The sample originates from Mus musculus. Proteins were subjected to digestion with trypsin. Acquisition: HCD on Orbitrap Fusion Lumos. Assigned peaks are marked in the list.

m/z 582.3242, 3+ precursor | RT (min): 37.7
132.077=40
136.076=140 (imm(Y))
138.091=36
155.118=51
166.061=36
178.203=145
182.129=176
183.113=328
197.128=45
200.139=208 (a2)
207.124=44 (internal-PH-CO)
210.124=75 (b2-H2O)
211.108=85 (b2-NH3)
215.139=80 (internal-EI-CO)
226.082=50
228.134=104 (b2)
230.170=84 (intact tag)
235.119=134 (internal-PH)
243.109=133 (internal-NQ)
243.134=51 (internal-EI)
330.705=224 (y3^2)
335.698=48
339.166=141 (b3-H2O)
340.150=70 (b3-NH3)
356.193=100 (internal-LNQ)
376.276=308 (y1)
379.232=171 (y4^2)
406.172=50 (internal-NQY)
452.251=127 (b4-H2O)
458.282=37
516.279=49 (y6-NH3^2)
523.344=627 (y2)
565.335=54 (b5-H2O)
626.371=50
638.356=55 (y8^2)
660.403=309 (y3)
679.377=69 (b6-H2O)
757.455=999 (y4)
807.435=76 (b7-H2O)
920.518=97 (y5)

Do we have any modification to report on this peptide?
Yes. Mods: a TMT 6/10/11-plex tag on K12.

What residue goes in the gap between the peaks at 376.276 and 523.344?
A gap of 147.068 fits phenylalanine (F), residue mass 147.068.

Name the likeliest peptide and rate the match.
QVEILNQYPHFK[TMT6plex] 0.99

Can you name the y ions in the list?
y1, y2, y3, y4, y5 and y8.

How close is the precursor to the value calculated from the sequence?
Expected m/z 582.3243; deviation -0.2 ppm.